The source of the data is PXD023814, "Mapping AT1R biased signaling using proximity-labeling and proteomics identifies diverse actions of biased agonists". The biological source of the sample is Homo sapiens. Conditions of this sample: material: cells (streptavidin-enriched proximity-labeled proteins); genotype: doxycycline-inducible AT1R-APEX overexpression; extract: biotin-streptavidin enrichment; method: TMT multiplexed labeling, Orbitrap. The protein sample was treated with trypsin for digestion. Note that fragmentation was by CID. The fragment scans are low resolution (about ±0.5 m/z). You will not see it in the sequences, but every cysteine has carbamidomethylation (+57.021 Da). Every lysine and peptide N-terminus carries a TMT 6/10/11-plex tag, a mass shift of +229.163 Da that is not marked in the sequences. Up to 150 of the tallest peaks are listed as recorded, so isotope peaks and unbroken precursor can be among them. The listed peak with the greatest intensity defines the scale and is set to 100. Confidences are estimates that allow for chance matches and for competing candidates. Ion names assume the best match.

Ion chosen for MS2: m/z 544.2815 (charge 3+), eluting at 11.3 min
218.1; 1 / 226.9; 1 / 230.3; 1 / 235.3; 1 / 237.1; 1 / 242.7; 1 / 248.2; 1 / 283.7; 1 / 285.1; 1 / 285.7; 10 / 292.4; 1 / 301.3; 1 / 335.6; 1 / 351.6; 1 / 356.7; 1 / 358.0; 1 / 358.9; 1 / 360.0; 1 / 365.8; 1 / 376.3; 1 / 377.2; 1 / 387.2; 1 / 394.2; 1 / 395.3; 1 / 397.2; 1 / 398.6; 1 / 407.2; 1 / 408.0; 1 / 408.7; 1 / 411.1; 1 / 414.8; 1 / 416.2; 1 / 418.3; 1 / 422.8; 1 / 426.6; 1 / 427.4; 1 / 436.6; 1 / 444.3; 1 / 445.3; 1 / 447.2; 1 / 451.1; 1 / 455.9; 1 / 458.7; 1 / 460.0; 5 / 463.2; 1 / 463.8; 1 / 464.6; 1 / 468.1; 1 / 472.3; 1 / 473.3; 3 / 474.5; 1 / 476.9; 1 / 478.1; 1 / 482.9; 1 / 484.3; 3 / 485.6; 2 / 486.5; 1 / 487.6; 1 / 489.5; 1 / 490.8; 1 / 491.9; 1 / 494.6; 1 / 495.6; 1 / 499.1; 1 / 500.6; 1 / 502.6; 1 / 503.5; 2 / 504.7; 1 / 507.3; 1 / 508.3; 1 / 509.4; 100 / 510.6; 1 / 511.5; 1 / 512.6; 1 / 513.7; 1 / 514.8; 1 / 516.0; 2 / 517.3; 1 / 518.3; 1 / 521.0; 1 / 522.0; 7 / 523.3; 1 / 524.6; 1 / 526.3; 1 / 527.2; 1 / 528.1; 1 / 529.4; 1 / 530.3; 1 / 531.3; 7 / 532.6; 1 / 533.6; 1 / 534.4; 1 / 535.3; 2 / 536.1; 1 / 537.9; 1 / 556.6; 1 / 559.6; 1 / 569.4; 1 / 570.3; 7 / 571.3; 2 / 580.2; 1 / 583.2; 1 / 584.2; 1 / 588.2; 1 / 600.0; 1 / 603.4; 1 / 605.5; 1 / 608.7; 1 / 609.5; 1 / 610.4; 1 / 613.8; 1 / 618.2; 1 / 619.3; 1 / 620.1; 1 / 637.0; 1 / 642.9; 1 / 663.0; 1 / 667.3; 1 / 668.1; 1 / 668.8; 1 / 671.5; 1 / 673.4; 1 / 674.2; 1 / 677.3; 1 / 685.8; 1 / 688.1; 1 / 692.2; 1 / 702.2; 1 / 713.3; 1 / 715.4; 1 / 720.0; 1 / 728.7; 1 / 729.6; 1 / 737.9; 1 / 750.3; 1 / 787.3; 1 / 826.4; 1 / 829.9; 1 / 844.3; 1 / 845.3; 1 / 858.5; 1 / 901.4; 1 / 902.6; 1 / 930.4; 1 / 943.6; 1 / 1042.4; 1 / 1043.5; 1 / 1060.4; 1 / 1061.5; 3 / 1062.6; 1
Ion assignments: y(3)²⁺ at 285.7, y(2) at 473.3, y(2) 13C at 474.5, b(7)²⁺ at 531.3, y(3) at 570.3, y(3) 13C at 571.3, b(7) at 1061.5, b(7) 13C at 1062.6
Sequences that fit: {"MEQPEGCPPK": "fairly high, 90%"}
Modified residues: only the fixed ones | Theoretical neutral mass: 1629.8260 Da | Matched intensity: 16% | Backbone bonds with an ion: 2 of 9 | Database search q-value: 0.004 | Source protein: Tyrosine-protein kinase ABL2 (ABL2, P42684) | Precursor neutral mass: 1629.823 Da | Residues the ladder does not order: M1-C7, P9-K10